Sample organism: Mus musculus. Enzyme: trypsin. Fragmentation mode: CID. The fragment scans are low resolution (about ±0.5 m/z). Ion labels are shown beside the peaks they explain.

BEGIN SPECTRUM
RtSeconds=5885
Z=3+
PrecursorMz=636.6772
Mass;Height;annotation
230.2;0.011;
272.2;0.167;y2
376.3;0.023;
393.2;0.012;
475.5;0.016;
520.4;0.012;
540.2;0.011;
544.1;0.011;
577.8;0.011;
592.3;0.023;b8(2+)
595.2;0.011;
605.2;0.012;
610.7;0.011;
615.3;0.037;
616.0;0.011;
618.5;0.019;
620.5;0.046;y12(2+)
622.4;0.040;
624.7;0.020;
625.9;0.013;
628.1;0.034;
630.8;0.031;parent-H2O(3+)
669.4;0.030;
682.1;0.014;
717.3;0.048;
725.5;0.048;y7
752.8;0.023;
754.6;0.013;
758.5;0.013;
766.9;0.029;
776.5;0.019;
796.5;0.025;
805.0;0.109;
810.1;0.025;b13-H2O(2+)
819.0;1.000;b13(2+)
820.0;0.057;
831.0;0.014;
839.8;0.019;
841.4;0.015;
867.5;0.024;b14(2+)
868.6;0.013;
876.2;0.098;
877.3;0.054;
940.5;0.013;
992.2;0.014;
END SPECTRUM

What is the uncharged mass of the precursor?
The m/z less the proton mass (1.00728), all multiplied by 3, is 1907.010 Da.

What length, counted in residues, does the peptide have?
15 residues in total.

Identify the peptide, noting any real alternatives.
(+229.16)-YFETAVSRPGLGEPR
Confidence in the match: near certain

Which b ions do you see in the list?
b8, b13 and b14.

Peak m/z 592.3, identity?
m/z 592.3: b8(2+), the first 8 residues (YFETAVSR), charge 2+.